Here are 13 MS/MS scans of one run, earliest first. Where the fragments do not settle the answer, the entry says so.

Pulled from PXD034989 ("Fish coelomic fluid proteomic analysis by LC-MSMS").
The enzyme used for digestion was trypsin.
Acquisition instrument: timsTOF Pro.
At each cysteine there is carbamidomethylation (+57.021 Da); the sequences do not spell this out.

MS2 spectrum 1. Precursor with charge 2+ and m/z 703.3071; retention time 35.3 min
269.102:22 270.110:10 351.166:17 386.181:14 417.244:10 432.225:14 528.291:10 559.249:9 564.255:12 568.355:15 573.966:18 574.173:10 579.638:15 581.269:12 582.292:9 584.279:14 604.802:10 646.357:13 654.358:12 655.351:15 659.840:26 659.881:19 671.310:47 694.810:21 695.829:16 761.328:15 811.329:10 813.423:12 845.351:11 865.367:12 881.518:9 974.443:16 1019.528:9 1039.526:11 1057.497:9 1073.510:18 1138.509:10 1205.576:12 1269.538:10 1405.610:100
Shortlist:
1. HMVNVDM(ox)MMGPK - less likely, 30%
2. HMVNVDMM(ox)MGPK - less likely, 25%
3. HMVNVDMMM(ox)GPK - less likely, 5%
The peaks do not settle the modification site.
Ions assigned, taking the likeliest candidate:
b2 269.102
y4 432.225
b5-NH3 564.255
parent-CH4SO++ 671.310
y7-CH4SO 761.328
y9-CH4SO 974.443
y10-CH4SO 1073.510
parent 1405.610

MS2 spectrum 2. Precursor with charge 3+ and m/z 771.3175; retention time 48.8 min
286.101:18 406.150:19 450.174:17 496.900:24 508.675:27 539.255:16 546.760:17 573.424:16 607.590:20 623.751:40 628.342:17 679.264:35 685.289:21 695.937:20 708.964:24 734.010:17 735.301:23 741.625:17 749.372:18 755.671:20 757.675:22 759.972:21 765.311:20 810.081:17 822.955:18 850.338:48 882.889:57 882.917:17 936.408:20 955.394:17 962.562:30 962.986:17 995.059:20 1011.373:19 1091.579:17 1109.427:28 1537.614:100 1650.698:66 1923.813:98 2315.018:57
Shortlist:
1. DGSECILYQHVCDGEVDCR - highly likely, 90%
Ions assigned:
y3 450.174
y10++ 623.751
y11-NH3++ 679.264
y6 735.301
parent-H2O+++ 765.311
y7 850.338
y9 1109.427
y12 1537.614
y13 1650.698
y15 1923.813

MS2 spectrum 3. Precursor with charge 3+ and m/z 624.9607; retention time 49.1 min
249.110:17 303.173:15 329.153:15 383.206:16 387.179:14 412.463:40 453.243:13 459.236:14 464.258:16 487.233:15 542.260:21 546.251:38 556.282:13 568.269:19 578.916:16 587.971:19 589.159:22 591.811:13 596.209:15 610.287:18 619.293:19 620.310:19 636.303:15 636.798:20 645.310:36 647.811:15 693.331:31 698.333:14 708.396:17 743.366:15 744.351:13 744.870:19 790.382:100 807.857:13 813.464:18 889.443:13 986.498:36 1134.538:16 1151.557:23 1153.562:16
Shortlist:
1. (pyro)-QQMTLHPYTPFDQQR - highly likely, 85%
Ions assigned:
y2 303.173
y6-NH3++ 387.179
b9++ 542.260
parent-NH3+++ 619.293
y10-NH3++ 636.303
y5 693.331
y12-NH3++ 743.366
y6 790.382
y9-NH3 1134.538
y9 1151.557

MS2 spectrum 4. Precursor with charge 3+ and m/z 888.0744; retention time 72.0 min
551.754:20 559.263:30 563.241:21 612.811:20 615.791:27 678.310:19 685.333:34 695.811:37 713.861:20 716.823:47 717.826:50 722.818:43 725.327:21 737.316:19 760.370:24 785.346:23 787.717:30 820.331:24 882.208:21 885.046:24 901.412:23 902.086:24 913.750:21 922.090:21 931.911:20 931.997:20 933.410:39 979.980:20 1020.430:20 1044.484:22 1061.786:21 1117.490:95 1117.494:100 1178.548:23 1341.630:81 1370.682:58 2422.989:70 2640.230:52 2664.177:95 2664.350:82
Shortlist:
1. ETVFIHCNTAVCLPSLGDSCEPR - highly likely, 90%
Ions assigned:
b9++ 551.754
y11++ 615.791
y12++ 695.811
b12++ 716.823
y7 820.331
y8 933.410
y9 1020.430
y10 1117.494

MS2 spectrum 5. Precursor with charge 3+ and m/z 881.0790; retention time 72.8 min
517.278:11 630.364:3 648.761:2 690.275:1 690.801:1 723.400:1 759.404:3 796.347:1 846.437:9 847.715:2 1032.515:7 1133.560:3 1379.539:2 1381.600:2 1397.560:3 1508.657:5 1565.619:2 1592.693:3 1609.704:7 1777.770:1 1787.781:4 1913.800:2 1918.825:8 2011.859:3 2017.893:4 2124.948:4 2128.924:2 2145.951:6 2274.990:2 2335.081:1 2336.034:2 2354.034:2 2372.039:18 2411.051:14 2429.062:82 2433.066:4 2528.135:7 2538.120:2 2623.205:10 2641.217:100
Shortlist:
1. LVGPEQVMCHNDQTWSELPICK - almost certain, 99%
Ions assigned:
y4 517.278
y5 630.364
b12++ 690.801
b7 723.400
y6 759.404
b14-H2O++ 796.347
y7 846.437
y8 1032.515
y9 1133.560
b13 1508.657
b14-NH3 1592.693
b14 1609.704
b15-H2O 1777.770
y14 1787.781
y15 1918.825
b17 2011.859
y16 2017.893
b18 2124.948
y17-NH3 2128.924
y17 2145.951
y18 2274.990
b20 2335.081
y19-H2O 2354.034
y19 2372.039
y20-H2O 2411.051
y20 2429.062
y21 2528.135
parent 2641.217

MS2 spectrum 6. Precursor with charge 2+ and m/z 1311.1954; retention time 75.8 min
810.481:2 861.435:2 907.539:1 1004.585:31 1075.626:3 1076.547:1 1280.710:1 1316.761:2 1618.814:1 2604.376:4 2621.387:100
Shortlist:
1. TM(ox)DTLLVAQSGTAGALAPPPPIQTVR - highly likely, 90%
Ions assigned:
y7 810.481
b8 861.435
y8 907.539
y9 1004.585
y10 1075.626
y13 1316.761
parent 2621.387

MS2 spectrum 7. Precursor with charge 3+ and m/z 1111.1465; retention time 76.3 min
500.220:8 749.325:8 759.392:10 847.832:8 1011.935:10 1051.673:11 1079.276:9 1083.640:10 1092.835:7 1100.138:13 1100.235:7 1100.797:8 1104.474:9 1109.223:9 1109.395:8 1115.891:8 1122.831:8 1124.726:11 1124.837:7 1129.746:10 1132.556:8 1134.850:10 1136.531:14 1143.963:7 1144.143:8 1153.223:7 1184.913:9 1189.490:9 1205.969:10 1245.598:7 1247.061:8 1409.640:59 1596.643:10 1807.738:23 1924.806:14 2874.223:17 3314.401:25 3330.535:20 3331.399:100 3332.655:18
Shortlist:
1. NHDGIVTMEELEEYM(ox)DPM(ox)NEYNALNEAK - about even, 40%
2. NHDGIVTM(ox)EELEEYMDPM(ox)NEYNALNEAK - less likely, 20%
The peaks do not settle the modification site.
Ions assigned, taking the likeliest candidate:
b13++ 749.325
y7 759.392
y12 1409.640
b15 1807.738
parent 3331.399

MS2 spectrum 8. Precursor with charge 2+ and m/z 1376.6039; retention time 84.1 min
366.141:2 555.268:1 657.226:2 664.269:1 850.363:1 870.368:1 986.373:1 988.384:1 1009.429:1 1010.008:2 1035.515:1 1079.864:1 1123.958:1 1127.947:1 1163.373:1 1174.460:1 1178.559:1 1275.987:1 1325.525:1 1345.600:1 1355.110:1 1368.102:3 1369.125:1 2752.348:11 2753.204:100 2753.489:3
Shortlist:
1. AQYISDGDVCVQAFLVCCTEMASK - about even, 60%
Ions assigned:
b8 850.363
y8 986.373
y17++ 1009.429
y11 1345.600
parent-NH3++ 1368.102

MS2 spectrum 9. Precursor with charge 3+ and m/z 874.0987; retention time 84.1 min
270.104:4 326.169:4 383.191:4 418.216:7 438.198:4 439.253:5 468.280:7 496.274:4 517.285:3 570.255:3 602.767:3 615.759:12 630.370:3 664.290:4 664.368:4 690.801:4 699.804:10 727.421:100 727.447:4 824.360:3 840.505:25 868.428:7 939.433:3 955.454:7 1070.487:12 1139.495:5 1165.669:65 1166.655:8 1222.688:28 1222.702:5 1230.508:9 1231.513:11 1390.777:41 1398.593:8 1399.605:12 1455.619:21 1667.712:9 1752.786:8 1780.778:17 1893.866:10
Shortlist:
1. EVHVM(ox)ETLDCPAGPDIIPIVGWR - almost certain, 98%
Ions assigned:
PDI internal 326.169
GPDI internal 383.191
y3 418.216
PAGPD internal 438.198
PDII internal 439.253
y4 517.285
b10++ 615.759
y5 630.370
b11++ 664.290
b12-H2O++ 690.801
b12++ 699.804
y6 727.421
b7-H2O 824.360
y7 840.505
parent-NH3+++ 868.428
b8 955.454
b9 1070.487
y10 1165.669
y11 1222.688
b10 1230.508
b10 isotope 1231.513
y13 1390.777
b12 1398.593
b12 isotope 1399.605
b13 1455.619
b15 1667.712
a16 1752.786
b16 1780.778
b17 1893.866

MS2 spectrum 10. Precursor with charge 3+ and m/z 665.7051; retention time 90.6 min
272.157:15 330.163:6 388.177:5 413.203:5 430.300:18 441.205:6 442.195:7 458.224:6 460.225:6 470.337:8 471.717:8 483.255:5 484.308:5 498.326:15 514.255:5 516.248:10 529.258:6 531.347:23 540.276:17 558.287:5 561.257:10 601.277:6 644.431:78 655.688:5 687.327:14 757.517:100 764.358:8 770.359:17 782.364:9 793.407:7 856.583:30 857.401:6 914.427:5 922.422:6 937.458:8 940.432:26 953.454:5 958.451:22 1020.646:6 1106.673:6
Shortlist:
1. ASAQTVETTSYVLLTGLIK - highly likely, 90%
Ions assigned:
LTG internal 272.157
TVE internal 330.163
SAQT internal 388.177
y4 430.300
b5-H2O 441.205
b5-NH3 442.195
QTVE internal 458.224
y5 531.347
b6-H2O 540.276
b6 558.287
y6 644.431
b7 687.327
y7 757.517
b8-H2O 770.359
y8 856.583
b10-H2O 958.451
y10 1106.673

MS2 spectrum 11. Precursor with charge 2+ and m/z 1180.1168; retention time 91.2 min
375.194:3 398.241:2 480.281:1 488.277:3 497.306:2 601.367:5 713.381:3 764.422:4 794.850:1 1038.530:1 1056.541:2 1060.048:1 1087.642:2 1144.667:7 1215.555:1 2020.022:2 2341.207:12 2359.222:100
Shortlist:
1. QLVGVSEQDVCGPLLYLINNK - highly likely, 90%
Ions assigned:
y3 375.194
b4 398.241
b5-NH3 480.281
y4 488.277
b5 497.306
y5 601.367
b7 713.381
y6 764.422
y9 1087.642
y10 1144.667
b11 1215.555
parent 2359.222

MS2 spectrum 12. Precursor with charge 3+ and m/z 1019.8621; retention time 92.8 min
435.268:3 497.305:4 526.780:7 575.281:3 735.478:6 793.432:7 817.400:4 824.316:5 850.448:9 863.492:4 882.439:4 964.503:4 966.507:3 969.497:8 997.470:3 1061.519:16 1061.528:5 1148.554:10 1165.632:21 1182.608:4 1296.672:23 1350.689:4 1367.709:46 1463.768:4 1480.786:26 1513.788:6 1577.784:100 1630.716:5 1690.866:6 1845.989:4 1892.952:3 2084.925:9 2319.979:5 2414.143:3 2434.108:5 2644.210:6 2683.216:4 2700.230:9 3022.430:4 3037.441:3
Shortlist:
1. QRPTGDNIIGIMALPPVAYEEVQGITM(ox)K - about even, 60%
Ions assigned:
b10++ 526.780
b8 882.439
b11 1165.632
b12 1296.672
b13-NH3 1350.689
b13 1367.709
b14-NH3 1463.768
b14 1480.786
y14-CH4SO 1513.788
y14 1577.784
y15 1690.866
y17 1892.952
Probably co-isolated: GVVVGPILSQSSSDVFCDNENGPNFLFR (3+), giving y3 435.268, b8 735.478, y6 793.432, y8 964.503, y20 2319.979, y24 2700.230

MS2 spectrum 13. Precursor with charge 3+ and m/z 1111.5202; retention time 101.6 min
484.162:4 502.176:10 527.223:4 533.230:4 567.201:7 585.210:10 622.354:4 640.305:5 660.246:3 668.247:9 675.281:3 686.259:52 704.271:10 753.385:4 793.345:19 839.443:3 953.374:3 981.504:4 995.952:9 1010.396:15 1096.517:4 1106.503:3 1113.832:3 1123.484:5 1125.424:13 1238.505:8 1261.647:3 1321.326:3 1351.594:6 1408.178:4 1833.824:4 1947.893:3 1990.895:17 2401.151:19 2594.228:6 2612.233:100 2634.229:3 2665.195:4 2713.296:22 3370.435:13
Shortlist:
1. CWATTTPNPLSLPQWDLLIDGCPYQDDR - highly likely, 90%
Ions assigned:
PQWD internal 527.223
y4 533.230
PNPLSL internal 622.354
PQWDL internal 640.305
y6 793.345
y7 953.374
y16++ 995.952
y8 1010.396
y9 1125.424
y10 1238.505
y11 1351.594
y16 1990.895
y20 2401.151
y22-H2O 2594.228
y22 2612.233
y23 2713.296